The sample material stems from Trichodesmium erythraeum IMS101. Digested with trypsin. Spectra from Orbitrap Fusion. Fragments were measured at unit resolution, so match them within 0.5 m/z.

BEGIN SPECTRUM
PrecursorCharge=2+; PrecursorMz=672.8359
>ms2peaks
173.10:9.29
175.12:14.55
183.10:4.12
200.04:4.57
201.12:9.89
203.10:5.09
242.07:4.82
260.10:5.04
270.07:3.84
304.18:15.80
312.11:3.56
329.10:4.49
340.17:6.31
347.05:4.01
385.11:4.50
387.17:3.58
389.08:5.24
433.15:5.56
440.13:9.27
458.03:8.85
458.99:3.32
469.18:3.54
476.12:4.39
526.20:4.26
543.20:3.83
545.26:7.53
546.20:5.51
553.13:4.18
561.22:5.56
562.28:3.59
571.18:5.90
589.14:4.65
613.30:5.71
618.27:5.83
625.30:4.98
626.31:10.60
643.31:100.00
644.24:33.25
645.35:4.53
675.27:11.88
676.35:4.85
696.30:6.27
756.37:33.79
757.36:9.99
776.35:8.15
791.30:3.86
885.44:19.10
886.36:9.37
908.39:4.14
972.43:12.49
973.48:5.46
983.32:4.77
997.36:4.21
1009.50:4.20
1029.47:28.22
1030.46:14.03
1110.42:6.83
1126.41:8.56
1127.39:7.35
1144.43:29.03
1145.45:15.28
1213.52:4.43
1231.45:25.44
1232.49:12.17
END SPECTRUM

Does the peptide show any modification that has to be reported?
Negative.

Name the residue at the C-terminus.
Arginine, R.

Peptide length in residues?
A total of 12 residues.

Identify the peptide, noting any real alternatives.
ISDGSEIPIEER - firm, 99%

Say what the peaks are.
- a2, 173.10
- y1, 175.12
- b2-H2O, 183.10
- b2, 201.12
- y2, 304.18
- y3, 433.15
- a6, 561.22
- b6-H2O, 571.18
- b6, 589.14
- y5-H2O, 625.30
- y5-NH3, 626.31
- y5, 643.31
- y5 isotope, 644.24
- y6, 756.37
- y6 isotope, 757.36
- y7, 885.44
- y7 isotope, 886.36
- y8, 972.43
- y8 isotope, 973.48
- y9, 1029.47
- y9 isotope, 1030.46
- y10-H2O, 1126.41
- y10, 1144.43
- y10 isotope, 1145.45
- y11-H2O, 1213.52
- y11, 1231.45
- y11 isotope, 1232.49

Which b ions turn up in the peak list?
b2 and b6.

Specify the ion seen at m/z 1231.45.
m/z 1231.45 = y11; the last 11 residues (SDGSEIPIEER), charge 1+.

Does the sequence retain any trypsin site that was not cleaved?
No missed cleavages.